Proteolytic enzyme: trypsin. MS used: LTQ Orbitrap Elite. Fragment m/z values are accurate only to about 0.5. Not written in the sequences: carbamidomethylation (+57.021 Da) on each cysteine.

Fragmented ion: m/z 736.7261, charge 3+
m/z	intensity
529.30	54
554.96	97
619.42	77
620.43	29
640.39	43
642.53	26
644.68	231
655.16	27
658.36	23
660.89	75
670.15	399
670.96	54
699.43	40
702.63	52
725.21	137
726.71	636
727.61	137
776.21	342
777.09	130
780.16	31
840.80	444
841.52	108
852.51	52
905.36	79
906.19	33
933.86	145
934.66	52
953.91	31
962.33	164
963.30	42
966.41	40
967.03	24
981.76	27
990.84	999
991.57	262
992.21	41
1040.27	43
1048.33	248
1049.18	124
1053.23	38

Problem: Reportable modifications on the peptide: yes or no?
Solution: Modifications to report: none.

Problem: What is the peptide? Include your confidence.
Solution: LDGGGEEVITEGNSIVLRPPR
Probability: 99%
Next best: none

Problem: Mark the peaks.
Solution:
m/z 990.84: y19^2+
m/z 726.71: y13^2+
m/z 840.80: y15^2+
m/z 670.15: y12^2+
m/z 776.21: y14^2+
m/z 1048.33: y20^2+
m/z 962.33: y18^2+
m/z 933.86: y17^2+
m/z 554.96: y10^2+
m/z 619.42: y11^2+
m/z 529.30: b6
m/z 658.36: b7

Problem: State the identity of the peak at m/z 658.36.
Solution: The signal at m/z 658.36 corresponds to b7, namely the first 7 residues (LDGGGEE), charge 1+.

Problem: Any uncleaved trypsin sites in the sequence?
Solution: Zero.

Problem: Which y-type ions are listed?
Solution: y10, y11, y12, y13, y14, y15, y17, y18, y19 and y20.

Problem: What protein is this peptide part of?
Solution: Mitochondrial RNA binding complex 1 subunit (Tb04.1D20.380, Q57Y19), residues 856 to 876 (shared; other genes: 1).